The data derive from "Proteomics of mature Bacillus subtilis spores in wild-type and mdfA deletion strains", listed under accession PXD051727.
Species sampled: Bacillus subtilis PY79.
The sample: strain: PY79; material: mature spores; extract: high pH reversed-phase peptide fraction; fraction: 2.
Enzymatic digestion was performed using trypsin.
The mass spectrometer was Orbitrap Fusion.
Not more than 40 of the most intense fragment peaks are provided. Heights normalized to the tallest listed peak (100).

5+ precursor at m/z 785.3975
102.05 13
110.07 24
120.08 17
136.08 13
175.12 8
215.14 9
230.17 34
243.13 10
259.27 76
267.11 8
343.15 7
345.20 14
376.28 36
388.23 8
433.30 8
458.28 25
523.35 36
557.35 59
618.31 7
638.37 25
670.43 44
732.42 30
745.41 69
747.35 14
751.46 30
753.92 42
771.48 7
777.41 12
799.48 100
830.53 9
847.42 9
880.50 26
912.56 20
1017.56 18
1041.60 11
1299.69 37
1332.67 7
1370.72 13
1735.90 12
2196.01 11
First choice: [TMT6plex]-DIVLELEEM[Oxidation]GFEIEASHHEVAPGQHEIDFK[TMT6plex], probability 99%
Precursor error: +0.3 ppm; Explained intensity: 66%; Source protein: Glutamine synthetase (glnA, P12425); Protein positions: 171-200; Protein's organism: Bacillus subtilis; Precursor neutral mass: 3921.951 Da
Interpreted peaks: 376.28 [y1] | 523.35 [y2] | 638.37 [y3] | 751.46 [y4] | 880.50 [y5] | 1017.56 [y6] | 1299.69 [y9] | 1370.72 [y10] | 1735.90 [y13] | 345.20 [b1] | 458.28 [b2] | 557.35 [b3] | 670.43 [b4] | 799.48 [b5] | 912.56 [b6] | 1041.60 [b7] | 771.48 [a5] | 215.14 [LE-28 internal] | 243.13 [LE internal] | 267.11 [HE internal] | 102.05 [imm. E] | 110.07 [imm. H] | 120.08 [imm. F] | 230.17 [intact tag]